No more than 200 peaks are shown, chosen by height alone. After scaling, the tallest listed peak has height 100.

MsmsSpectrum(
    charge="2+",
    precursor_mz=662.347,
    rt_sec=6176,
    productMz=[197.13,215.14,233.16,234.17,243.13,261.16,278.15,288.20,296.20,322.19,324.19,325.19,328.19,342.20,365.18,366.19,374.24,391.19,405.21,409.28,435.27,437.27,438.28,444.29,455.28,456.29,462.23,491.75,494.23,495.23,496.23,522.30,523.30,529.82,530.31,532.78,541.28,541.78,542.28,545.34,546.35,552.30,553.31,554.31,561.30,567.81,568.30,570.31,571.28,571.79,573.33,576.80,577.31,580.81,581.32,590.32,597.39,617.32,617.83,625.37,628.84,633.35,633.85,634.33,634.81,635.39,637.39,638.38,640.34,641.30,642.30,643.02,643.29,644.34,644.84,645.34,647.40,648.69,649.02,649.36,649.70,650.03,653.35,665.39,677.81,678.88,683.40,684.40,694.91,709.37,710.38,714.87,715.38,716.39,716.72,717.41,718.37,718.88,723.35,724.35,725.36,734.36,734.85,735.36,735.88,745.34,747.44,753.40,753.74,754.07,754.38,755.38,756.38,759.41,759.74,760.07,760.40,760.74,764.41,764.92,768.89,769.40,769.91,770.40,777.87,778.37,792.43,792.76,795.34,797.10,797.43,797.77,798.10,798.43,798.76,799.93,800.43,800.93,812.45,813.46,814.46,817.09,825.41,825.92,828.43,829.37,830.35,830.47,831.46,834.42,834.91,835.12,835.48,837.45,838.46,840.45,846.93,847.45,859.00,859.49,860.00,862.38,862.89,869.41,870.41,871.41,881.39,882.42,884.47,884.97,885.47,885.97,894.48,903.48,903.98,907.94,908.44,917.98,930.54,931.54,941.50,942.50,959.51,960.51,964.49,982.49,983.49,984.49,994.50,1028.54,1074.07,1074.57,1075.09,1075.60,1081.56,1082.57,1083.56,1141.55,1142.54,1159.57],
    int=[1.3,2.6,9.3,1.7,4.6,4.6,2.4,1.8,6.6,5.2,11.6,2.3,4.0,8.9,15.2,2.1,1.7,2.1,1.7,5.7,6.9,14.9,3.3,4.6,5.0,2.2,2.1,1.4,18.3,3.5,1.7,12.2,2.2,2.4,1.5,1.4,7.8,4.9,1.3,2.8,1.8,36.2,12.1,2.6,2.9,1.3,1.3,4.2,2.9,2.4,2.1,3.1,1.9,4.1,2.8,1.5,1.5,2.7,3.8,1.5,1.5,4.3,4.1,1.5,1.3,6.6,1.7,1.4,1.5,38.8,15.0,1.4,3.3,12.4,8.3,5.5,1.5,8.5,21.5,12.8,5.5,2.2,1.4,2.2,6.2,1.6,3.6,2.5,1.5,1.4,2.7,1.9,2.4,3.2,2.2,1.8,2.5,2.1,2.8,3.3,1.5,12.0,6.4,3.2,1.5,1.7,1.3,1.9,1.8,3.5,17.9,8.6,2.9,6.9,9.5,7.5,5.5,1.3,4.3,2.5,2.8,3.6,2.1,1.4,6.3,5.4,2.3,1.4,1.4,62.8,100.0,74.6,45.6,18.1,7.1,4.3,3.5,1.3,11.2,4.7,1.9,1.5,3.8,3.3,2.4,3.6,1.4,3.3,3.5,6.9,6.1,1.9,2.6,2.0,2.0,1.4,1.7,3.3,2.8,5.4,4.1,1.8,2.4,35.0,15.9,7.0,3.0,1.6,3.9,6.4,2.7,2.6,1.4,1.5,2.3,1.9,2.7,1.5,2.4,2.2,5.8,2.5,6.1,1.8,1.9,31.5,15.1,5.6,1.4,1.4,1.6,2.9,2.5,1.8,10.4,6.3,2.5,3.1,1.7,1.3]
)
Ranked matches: {"ELVLDLFESMK": "99%"}
Molecular formula: C60H98N12O19S
Matched intensity: 35%
Peak identities: 278.15 [y2] | 365.18 [y3] | 494.23 [y4] | 641.30 [y5] | 754.38 [y6] | 869.41 [y7] | 982.49 [y8] | 491.75 [y8 2+] | 1081.56 [y9] | 541.28 [y9 2+] | 243.13 [b2] | 342.20 [b3] | 455.28 [b4] | 570.31 [b5] | 683.40 [b6] | 830.47 [b7] | 959.51 [b8] | 964.49 [y8-H2O] | 324.19 [b3-H2O] | 437.27 [b4-H2O] | 552.30 [b5-H2O] | 665.39 [b6-H2O] | 812.45 [b7-H2O] | 941.50 [b8-H2O] | 1159.57 [b10-H2O] | 215.14 [a2] | 328.19 [internal-VLD] | 325.19 [b3-H2O isotope] | 366.19 [y3 isotope] | 438.28 [b4-H2O isotope] | 456.29 [b4 isotope] | 495.23 [y4 isotope] | 496.23 [y4 2nd isotope] | 541.78 [y9 2+ isotope] | 542.28 [y9 2+ 2nd isotope] | 553.31 [b5-H2O isotope] | 554.31 [b5-H2O 2nd isotope] | 642.30 [y5 isotope] | 684.40 [b6 isotope] | 755.38 [y6 isotope] | 756.38 [y6 2nd isotope] | 813.46 [b7-H2O isotope] | 814.46 [b7-H2O 2nd isotope] | 870.41 [y7 isotope] | 871.41 [y7 2nd isotope] | 942.50 [b8-H2O isotope] | 960.51 [b8 isotope] | 983.49 [y8 isotope] | 1082.57 [y9 isotope]

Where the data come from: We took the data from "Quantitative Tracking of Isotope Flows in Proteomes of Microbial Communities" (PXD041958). The sample: organism: acid mine drainage microbial community; material: biofilm; time: time point 0; setting: laboratory bioreactor, 40 °C, aerobic. Protein cleavage by trypsin. For these measurements the instrument was LTQ Orbitrap Velos and fragmentation was done by CID.